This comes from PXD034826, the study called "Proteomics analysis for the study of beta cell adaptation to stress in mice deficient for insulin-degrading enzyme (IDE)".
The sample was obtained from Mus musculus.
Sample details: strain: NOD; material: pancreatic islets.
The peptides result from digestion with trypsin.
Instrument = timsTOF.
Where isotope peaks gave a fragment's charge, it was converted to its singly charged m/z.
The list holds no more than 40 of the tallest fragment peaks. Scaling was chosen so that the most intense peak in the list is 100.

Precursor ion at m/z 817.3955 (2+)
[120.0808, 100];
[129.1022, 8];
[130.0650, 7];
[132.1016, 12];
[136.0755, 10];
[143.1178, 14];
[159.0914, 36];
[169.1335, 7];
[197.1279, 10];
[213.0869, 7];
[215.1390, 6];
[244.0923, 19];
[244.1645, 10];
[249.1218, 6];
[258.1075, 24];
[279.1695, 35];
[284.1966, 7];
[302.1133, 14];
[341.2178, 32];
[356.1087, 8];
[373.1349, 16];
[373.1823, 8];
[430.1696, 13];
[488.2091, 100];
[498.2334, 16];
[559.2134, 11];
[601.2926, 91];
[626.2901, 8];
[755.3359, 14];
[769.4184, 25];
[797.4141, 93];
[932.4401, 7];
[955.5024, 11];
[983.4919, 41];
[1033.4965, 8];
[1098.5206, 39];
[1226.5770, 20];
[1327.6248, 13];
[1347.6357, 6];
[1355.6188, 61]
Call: RTDDIPVWDQEFL
How sure: 0.99
Competing matches: none
Modified residues: none; Mass error: -1.2 ppm; Bonds covered: 9 of 12; Protein match: S-phase kinase-associated protein 1 (Skp1, Q9WTX5); Residues: 81-93; Peptide ends: one end was not made by the enzyme; Order taken from the database: R1-D3, P6-V7
Peak assignments: y1 = 132.1016 | y2 = 279.1695 | y8 = 1033.4965 | b3 = 373.1823 | b4 = 488.2091 | b5 = 601.2926 | b7 = 797.4141 | b8 = 983.4919 | b9 = 1098.5206 | b10 = 1226.5770 | b11 = 1355.6188 | a7 = 769.4184 | a8 = 955.5024 | a11 = 1327.6248 | internal PV-CO = 169.1335 | internal PV = 197.1279 | internal DQ = 244.0923 | internal QE = 258.1075 | internal WD = 302.1133 | internal DQE = 373.1349 | internal WDQ = 430.1696 | internal PVWD = 498.2334 | internal WDQE = 559.2134 | internal PVWDQ = 626.2901 | internal PVWDQE = 755.3359 | imm. F = 120.0808 | imm. W = 159.0914